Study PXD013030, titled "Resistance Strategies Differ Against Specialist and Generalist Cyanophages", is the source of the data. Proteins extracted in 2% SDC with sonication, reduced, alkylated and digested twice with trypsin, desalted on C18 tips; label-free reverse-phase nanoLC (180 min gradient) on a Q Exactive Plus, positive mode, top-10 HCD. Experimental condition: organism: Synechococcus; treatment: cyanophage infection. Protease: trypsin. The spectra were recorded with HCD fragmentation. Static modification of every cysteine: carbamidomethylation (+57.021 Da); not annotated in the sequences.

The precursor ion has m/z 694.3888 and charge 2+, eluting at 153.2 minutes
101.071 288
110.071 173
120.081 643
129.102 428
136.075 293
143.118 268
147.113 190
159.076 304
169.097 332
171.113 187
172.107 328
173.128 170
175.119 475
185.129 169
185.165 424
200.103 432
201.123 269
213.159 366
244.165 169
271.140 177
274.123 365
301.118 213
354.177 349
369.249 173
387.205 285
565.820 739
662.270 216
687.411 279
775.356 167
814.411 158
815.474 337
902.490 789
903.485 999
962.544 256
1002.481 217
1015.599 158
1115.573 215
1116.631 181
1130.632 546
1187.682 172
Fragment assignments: 175.119: y1 | 687.411: y7 | 815.474: y8 | 962.544: y9 | 1130.632: y11 | 565.820: y11²⁺ | 159.076: b2 | 200.103: AAG internal | 271.140: QAA internal | 101.071: imm Q | 120.081: imm F
Likeliest peptide: SAVPAFQAAGVTLR, probability 90%
Modifications: none | Error: +0.8 ppm | Bond coverage: 6 of 13 | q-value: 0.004 | Precursor neutral mass: 1386.763 Da